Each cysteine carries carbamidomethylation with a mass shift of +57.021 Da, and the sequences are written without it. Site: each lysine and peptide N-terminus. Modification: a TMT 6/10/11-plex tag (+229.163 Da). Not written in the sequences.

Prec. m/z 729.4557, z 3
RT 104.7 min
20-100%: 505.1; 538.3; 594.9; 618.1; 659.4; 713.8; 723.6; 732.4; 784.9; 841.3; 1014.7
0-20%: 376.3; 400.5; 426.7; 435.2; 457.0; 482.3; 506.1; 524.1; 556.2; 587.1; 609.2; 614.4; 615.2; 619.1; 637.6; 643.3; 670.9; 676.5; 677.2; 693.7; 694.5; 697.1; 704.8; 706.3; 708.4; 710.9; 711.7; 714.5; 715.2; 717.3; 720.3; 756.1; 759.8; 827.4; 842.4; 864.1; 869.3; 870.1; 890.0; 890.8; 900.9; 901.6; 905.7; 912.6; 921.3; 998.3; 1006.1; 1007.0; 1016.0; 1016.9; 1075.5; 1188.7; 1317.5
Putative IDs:
1. KLVLYLEHNLEK (99%)
Chemical formula: C94[13C]12H175N20[15N]3O25; Monoisotopic mass: 2185.3443 Da; Precursor mass error: +0.4 ppm; Matched intensity: 69%; Backbone bonds with an ion: 10 of 11; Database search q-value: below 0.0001; From protein: Prosaposin (Psap, Q61207); Organism: Mus musculus; Order taken from the database: L2-V3
Fragment ions: prec-H2O+++ at 723.6, b7++ at 659.4, b9++ at 784.9, b10++ at 841.3, b6++ at 594.9, y3 at 618.1, b5++ at 538.3, y4 at 732.4, y2 at 505.1, b7 at 1317.5, y1 at 376.3, y5 at 869.3, y5++ at 435.2, b4++ at 457.0, y6 at 998.3, b3++ at 400.5, y9++ at 694.5, y4-NH3 at 715.2, b11++ at 905.7, b6 at 1188.7, b4 at 912.6, y8++ at 637.6, b5 at 1075.5, y2 M+1 at 506.1, y7++ at 556.2, y3 M+1 at 619.1, b1 at 587.1

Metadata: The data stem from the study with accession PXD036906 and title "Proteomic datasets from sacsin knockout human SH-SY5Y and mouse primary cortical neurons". The sample originates from Mus musculus. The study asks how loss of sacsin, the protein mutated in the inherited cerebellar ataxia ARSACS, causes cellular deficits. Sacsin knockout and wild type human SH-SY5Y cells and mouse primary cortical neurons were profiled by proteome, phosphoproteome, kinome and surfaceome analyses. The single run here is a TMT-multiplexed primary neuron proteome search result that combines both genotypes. Digestion enzyme: trypsin. Fragmentation by CID. MS2 resolution: low (0.5 m/z tolerance).